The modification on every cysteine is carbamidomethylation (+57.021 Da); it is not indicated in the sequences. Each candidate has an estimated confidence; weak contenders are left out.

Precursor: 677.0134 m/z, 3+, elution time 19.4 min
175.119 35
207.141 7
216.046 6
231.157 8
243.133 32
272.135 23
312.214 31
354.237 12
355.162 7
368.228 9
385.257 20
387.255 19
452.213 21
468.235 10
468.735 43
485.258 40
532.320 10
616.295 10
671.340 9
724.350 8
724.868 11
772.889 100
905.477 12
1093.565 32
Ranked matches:
- GRRDPPAADSTSSQAFPLR | 0.90
Cleavages seen: 6 of 18
Neutral mass: 2028.018 Da
Fragment annotation: 175.119 [y1] | 385.257 [y3] | 532.320 [y4] | 905.477 [y8] | 1093.565 [y10] | 772.889 [y15 2+] | 485.258 [b4] | 243.133 [b4 2+] | 468.735 [b9 2+] | 368.228 [y3-NH3] | 468.235 [b4-NH3] | 671.340 [precursor-NH3 3+] | 272.135 [internal RD] | 355.162 [internal PAAD] | 452.213 [internal PPAAD]

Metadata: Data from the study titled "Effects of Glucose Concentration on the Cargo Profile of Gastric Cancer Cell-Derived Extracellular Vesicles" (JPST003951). Sample: Mus musculus. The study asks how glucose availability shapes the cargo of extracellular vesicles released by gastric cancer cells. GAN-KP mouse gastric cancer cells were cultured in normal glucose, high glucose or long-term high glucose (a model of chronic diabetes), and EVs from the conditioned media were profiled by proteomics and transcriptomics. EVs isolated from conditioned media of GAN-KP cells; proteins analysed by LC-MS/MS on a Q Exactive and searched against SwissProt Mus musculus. The sample: strain: GAN-KP gastric cancer cells; material: extracellular vesicles from conditioned medium. Proteolysis was carried out with trypsin. Note that the instrument was Q Exactive.